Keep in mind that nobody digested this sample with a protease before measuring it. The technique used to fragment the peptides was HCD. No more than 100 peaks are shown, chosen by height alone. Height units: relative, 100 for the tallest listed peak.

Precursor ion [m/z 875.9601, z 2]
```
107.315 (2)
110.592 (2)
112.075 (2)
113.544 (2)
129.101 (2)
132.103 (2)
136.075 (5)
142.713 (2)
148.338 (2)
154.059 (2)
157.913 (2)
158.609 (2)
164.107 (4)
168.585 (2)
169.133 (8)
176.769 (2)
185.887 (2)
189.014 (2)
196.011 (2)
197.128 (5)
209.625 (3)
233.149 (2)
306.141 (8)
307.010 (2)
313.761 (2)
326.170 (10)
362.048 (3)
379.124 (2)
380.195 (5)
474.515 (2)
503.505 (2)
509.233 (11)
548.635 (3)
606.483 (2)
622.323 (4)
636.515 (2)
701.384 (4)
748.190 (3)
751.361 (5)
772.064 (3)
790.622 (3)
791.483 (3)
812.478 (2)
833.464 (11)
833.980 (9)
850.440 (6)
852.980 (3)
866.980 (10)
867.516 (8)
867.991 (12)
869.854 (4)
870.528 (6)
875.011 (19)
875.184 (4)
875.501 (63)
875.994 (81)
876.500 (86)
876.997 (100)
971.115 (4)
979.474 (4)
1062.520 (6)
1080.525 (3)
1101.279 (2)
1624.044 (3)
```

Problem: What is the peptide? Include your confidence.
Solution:
  ELHEIEVETIPVETI, 99%

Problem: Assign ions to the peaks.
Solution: 132.10 y1 | 233.15 y2 | 326.17 internal PVE | 380.20 b3 | 509.23 b4 | 622.32 b5 | 751.36 b6 | 850.44 b7 | 979.47 b8 | 1062.52 b9-H2O | 1080.53 b9

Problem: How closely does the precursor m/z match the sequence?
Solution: The m/z should be 875.9591 in theory, so the error is +1.1 ppm.

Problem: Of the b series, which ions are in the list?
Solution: b3, b4, b5, b6, b7, b8 and b9.